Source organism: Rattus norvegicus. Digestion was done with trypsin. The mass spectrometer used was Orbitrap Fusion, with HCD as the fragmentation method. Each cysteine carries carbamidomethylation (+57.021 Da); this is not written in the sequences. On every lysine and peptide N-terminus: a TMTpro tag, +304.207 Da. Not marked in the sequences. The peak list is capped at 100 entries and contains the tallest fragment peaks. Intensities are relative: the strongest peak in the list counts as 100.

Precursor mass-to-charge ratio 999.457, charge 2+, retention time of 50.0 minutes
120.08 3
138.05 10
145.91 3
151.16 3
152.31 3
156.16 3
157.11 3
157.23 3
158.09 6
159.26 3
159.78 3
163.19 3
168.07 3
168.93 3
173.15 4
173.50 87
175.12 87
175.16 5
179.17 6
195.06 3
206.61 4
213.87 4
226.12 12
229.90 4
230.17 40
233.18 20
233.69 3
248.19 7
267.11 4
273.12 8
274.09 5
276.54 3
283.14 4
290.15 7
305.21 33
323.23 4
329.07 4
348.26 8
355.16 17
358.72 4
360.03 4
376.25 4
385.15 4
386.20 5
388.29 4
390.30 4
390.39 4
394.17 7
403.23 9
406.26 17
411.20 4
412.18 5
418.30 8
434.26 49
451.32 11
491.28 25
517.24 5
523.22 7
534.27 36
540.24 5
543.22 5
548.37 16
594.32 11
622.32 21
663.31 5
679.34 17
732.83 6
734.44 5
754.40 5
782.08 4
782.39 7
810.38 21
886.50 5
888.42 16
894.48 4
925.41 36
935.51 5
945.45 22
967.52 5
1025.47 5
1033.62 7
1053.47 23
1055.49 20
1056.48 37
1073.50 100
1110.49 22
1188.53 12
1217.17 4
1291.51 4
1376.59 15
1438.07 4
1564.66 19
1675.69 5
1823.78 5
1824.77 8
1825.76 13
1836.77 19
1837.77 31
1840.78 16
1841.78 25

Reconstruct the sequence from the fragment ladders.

The neutral mass is 1996.899 Da for the 2+ precursor at m/z 999.457.

y ladder (C-terminus first), start = water + proton (19.018):
y1 175.12: +156.10 = R
y2 290.15: +115.03 = D
y3 403.23: +113.08 = L/I
y4 534.27: +131.04 = M
y5 663.31: +129.04 = E
y7 888.42: +225.11 = perhaps P + Q (order unknown)
y8 945.45: +57.03 = G
y9 1073.50: +128.05 = Q
y10 1188.53: +115.03 = D
y12 1376.59: +188.06 = perhaps G + M, or S + T (order unknown)
y14 1564.66: +188.07 = perhaps G + M, or S + T (order unknown)
End of the y ladder to MH+: 433.25 = E with the terminal +304.21

b series, read from the N-terminus, beginning at a proton (1.007):
b1 434.26: +433.25 = E with the terminal +304.21
b2 491.28: +57.02 = G
b3 622.32: +131.04 = M
b4 679.34: +57.02 = G
b5 810.38: +131.04 = M
b6 925.41: +115.03 = D
b7 1053.47: +128.06 = Q
b8 1110.49: +57.02 = G

Partial sequence: EGMGMDQG<gap 225.11>EMLDR. Any L could be I.

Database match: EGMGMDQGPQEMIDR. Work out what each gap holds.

The gap of 225.11 is PQ, calculated 225.111.
Total: 1996.898 Da calculated, 1996.899 Da from the precursor.

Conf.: very high
Fragment ions: 157.11 is y1-H2O, 158.09 is y1-NH3, 175.12 is y1, 226.12 is int. PQ, 273.12 is y2-NH3, 283.14 is int. QGP, 290.15 is y2, 305.21 is intact tag, 355.16 is int. PQE, 386.20 is y3-NH3, 403.23 is y3, 406.26 is a1, 411.20 is int. QGPQ, 412.18 is int. GPQE, 434.26 is b1, 491.28 is b2, 517.24 is y4-NH3, 534.27 is y4, 594.32 is a3, 622.32 is b3, 663.31 is y5, 679.34 is b4, 782.39 is a5, 810.38 is b5, 888.42 is y7, 925.41 is b6, 945.45 is y8, 1025.47 is a7, 1053.47 is b7, 1055.49 is y9-H2O, 1056.48 is y9-NH3, 1073.50 is y9, 1110.49 is b8, 1188.53 is y10, 1376.59 is y12, 1564.66 is y14